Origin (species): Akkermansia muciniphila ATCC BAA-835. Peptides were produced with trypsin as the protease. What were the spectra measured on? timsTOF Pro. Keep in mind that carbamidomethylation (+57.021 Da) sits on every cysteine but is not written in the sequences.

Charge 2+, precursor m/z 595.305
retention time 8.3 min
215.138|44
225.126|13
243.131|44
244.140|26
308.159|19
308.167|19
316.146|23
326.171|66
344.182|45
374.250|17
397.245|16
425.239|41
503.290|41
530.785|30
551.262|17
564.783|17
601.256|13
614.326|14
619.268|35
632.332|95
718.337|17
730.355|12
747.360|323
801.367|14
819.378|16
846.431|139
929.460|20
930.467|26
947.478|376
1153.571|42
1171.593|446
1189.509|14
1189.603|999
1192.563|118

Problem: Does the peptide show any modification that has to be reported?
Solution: No.

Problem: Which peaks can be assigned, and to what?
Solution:
374.250: y3
503.290: y4
632.332: y5
747.360: y6
846.431: y7
947.478: y8
530.785: y9(2+)
243.131: b2
344.182: b3
614.326: y5-H2O
308.159: y5-NH3(2+)
929.460: y8-H2O
930.467: y8-NH3
225.126: b2-H2O
326.171: b3-H2O
425.239: b4-H2O
215.138: a2
1189.603: parent

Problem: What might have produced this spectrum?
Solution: EITVDEEARK
Confidence: 0.99

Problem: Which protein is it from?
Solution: Transcription termination/antitermination protein NusA (nusA, B2UQQ4), residues 299 to 308.

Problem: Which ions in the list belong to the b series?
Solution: b2 and b3.

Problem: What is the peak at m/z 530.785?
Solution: It is y9(2+) at m/z 530.785: the last 9 residues (ITVDEEARK), charge 2+.

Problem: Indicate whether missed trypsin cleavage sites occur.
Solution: Yes; the enzyme missed 1, after R9.